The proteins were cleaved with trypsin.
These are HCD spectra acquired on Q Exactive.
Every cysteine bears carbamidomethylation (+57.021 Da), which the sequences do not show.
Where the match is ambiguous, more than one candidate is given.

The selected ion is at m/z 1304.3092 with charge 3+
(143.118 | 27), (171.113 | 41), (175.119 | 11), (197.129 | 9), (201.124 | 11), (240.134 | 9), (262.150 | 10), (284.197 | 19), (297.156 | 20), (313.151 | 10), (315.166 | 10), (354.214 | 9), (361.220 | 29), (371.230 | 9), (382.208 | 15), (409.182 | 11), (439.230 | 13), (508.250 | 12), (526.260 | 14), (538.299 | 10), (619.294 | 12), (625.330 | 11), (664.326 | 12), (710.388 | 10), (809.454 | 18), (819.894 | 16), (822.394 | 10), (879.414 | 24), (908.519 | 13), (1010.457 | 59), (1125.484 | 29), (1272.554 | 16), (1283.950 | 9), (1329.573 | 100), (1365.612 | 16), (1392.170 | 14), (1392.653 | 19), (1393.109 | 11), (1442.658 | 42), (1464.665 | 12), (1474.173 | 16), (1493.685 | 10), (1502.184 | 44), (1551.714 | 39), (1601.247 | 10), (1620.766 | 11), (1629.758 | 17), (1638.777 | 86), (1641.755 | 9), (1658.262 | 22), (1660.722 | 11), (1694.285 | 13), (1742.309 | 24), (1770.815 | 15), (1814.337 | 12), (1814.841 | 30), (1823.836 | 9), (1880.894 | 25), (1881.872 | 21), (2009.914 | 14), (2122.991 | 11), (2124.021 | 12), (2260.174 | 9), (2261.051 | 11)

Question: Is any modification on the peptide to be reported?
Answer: The answer is no.

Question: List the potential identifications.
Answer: AVLSGPAGGVVGYSATTYHLEGGQPVIGFDMGGTSTDVSR
ID confidence: 99%

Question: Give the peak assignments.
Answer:
143.118  a2
171.113  b2
175.119  y1
197.129  PV internal
201.124  LS internal
262.150  y2
284.197  b3
313.151  SGPA internal
361.220  y3
371.230  b4
382.208  GQPV internal
664.326  y6
710.388  b9
809.454  b10
819.894  y16^2+
822.394  y8
879.414  y9
908.519  b11
1010.457  y10
1125.484  y11
1272.554  y12
1329.573  y13
1392.170  y27^2+
1442.658  y14
1464.665  y28-18^2+
1493.685  y29-17^2+
1502.184  y29^2+
1551.714  y30^2+
1601.247  y31^2+
1620.766  y16-18
1629.758  y32^2+
1638.777  y16
1658.262  y33^2+
1742.309  y35^2+
1770.815  y36^2+
1814.337  y37^2+
1814.841  y37^2+ isotope
1823.836  y18
1880.894  y19
2009.914  y20
2122.991  y21

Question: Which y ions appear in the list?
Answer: y1, y2, y3, y6, y8, y9, y10, y11, y12, y13, y14, y16, y18, y19, y20, y21, y27, y29, y30, y31, y32, y33, y35, y36 and y37.

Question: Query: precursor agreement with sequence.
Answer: +5.5 ppm, based on a calculated m/z of 1304.3021.

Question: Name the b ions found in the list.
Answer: b2, b3, b4, b9, b10 and b11.